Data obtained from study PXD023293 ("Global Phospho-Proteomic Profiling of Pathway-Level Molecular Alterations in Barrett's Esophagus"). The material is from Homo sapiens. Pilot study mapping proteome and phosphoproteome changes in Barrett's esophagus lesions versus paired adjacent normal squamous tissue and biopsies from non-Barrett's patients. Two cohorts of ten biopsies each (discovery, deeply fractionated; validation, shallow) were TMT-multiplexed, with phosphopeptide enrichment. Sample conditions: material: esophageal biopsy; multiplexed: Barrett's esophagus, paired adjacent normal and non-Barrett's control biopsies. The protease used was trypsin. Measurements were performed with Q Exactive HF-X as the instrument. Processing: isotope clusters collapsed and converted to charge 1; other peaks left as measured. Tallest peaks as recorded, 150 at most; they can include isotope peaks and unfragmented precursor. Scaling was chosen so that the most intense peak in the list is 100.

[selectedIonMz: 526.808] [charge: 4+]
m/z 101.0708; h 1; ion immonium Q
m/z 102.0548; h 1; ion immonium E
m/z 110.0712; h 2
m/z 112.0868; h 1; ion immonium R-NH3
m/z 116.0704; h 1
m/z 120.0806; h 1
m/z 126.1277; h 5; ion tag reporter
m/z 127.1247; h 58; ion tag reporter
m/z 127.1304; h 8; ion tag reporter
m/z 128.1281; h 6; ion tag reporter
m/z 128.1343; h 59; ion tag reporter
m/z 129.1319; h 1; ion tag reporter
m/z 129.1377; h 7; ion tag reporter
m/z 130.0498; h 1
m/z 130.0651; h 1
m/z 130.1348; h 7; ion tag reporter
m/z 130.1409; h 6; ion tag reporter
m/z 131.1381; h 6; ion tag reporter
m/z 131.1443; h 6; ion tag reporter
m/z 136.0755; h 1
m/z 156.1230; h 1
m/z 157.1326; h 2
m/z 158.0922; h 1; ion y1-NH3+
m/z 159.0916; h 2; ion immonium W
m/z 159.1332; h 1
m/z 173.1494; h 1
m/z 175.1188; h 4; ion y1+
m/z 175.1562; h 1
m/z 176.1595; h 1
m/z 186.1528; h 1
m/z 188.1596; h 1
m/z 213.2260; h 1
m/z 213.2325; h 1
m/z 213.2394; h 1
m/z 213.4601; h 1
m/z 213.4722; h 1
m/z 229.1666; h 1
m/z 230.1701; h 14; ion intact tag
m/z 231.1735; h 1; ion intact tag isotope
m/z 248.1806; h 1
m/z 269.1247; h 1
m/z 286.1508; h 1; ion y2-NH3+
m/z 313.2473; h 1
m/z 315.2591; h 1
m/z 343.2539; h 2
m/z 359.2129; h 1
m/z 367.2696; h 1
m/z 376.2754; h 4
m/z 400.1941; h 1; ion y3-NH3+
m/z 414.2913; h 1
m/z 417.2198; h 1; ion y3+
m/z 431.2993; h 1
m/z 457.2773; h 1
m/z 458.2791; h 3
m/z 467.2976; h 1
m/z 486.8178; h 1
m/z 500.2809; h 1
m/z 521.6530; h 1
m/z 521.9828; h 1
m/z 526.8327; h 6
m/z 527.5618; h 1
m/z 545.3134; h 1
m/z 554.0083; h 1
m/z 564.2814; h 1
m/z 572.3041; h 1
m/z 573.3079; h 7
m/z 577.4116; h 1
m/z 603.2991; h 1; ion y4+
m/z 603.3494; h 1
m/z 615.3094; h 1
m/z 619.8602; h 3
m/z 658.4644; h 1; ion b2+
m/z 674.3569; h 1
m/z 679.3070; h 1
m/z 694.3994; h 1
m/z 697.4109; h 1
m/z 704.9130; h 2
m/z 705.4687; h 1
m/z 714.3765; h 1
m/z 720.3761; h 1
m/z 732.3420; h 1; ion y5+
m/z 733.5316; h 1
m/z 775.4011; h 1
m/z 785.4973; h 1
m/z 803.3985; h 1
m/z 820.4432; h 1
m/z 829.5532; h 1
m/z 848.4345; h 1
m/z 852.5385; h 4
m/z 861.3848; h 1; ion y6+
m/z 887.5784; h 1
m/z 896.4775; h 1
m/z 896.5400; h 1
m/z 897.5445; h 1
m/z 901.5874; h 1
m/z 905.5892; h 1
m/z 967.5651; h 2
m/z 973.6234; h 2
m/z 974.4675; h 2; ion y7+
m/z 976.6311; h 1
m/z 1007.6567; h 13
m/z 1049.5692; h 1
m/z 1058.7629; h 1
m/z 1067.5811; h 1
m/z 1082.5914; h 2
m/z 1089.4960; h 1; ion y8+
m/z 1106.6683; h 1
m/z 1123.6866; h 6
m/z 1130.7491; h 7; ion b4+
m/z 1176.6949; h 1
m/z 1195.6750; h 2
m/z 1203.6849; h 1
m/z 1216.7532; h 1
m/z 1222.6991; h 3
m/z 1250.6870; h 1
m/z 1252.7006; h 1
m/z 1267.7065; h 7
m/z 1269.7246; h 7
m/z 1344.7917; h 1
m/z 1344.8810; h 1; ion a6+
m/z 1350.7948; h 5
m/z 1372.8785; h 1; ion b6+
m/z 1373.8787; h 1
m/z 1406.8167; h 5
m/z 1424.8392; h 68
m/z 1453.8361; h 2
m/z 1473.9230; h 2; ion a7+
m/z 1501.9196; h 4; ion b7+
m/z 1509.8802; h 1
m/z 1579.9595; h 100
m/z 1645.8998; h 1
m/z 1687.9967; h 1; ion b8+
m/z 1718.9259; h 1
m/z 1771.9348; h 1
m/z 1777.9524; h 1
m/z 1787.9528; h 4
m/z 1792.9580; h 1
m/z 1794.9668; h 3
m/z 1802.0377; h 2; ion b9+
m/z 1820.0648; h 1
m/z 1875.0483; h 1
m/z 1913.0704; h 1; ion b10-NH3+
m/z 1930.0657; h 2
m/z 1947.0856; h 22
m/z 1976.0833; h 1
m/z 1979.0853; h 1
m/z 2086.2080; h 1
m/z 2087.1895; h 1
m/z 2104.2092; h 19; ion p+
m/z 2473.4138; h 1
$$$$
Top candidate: (tmt)-AK(tmt)K(tmt)DLEEWNQR
Certainty: 90%
Mods: a TMT 6/10/11-plex tag on the N-terminus, a TMT 6/10/11-plex tag on K2 and a TMT 6/10/11-plex tag on K3
Theoretical neutral mass: 2103.2045 Da
Backbone bonds with an ion: 9 of 10
From protein: Clathrin light chain B (CLTB, P09497)
Taxon: Homo sapiens
Residues whose order the peaks leave open: A1-K2